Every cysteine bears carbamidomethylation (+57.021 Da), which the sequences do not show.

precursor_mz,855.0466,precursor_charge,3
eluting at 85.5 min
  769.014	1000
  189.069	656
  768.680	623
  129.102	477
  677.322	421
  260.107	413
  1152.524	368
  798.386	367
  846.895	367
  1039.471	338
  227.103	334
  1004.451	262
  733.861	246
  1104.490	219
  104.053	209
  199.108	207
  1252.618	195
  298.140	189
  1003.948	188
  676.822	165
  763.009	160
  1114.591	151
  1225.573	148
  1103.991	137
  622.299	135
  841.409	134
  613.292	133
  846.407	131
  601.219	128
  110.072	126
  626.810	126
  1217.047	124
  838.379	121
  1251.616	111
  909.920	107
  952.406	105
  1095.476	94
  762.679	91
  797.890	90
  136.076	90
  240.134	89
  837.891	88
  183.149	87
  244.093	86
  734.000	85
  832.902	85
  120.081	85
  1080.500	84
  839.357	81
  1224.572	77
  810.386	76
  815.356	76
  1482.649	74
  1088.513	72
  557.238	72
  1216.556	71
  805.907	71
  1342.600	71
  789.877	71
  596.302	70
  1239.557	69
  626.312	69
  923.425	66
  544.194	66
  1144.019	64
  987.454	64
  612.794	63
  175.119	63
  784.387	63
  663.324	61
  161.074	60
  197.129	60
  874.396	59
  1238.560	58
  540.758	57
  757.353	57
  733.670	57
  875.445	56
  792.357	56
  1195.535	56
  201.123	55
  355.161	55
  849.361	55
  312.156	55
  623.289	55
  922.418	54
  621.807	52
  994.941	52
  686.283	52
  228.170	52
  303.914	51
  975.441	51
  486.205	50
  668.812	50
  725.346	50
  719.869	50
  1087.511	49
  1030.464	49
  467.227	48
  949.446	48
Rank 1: MGAPEAGMAEYLFDKHTLGHGDES, 99%
Calculated mass: 2562.1155 Da
Bonds covered: 16 of 23
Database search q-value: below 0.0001
Source protein: Ferritin heavy chain (Fth1, P09528)
Residues: 159-182
Residues the ladder does not order: E10-L12, T17-L18, H20-S24
Marked peaks: 769.014 (y21+++ isotope), 189.069 (b2), 768.680 (y21+++), 260.107 (b3), 1152.524 (y21++), 1039.471 (y19++), 1004.451 (y18++ isotope), 1104.490 (y20++ isotope), 104.053 (imm. M), 298.140 (internal APE), 1003.948 (y18++), 1103.991 (y20++), 601.219 (y6), 110.072 (imm. H), 1217.047 (y23++ isotope), 909.920 (y16++), 952.406 (y9), 1095.476 (y20-NH3++), 136.076 (imm. Y), 120.081 (imm. F), 1080.500 (y10), 815.356 (y8), 557.238 (b6), 1216.556 (y23++), 1342.600 (y12), 544.194 (y5), 1144.019 (y21-NH3++), 161.074 (a2), 874.396 (y15++), 540.758 (y10++), 792.357 (y22+++), 1195.535 (y11), 355.161 (internal GAPE), 849.361 (precursor-NH3+++), 994.941 (y18-H2O++), 975.441 (y17++), 486.205 (b5), 1030.464 (y19-H2O++)

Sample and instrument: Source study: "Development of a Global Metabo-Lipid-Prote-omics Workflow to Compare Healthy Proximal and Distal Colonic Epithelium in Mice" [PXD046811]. The sample was prepared from Mus musculus. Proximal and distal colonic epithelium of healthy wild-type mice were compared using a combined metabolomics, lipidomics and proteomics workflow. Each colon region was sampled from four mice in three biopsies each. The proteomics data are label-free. Recorded for this sample: genotype: wild type; health: healthy. Digested with trypsin. Instrument: Q Exactive HF-X, HCD.